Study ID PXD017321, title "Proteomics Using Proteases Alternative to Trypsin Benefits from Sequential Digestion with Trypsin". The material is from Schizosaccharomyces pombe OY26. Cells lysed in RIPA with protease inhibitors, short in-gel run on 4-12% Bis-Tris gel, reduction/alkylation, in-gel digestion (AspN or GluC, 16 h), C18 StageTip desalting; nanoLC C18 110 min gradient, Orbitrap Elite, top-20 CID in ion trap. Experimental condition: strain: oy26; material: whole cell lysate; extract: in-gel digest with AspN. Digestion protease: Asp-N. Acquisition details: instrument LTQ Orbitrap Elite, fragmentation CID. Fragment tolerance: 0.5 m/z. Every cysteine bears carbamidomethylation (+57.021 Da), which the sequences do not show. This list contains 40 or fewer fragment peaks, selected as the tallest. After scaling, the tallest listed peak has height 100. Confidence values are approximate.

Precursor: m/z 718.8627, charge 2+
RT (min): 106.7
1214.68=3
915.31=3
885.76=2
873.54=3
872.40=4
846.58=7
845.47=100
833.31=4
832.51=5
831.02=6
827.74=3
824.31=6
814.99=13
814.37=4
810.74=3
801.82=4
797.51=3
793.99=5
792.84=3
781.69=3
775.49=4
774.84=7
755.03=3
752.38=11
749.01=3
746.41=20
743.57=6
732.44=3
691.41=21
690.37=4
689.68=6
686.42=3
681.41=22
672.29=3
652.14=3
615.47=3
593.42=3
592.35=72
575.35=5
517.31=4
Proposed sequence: DDVRFIVPTGNFG, fairly confident, 90%
Modified residues: none
Calculated monoisotopic mass: 1435.7096 Da
Explained intensity: 66%
Backbone bonds with an ion: 4 of 12
From protein: Threonine synthase (thrc, Q42598)
Protein's organism: Schizosaccharomyces pombe
Observed mass: 1435.711 Da
Order not fixed by the main ion series: D1-I6, P8-N11
Peak identities: y6-NH3 575.35; y6 592.35; y6+i 593.42; b5-H2O 615.47; b12^2 681.41; y7 691.41; b6 746.41; b7 845.47; b7+i 846.58; b11 1214.68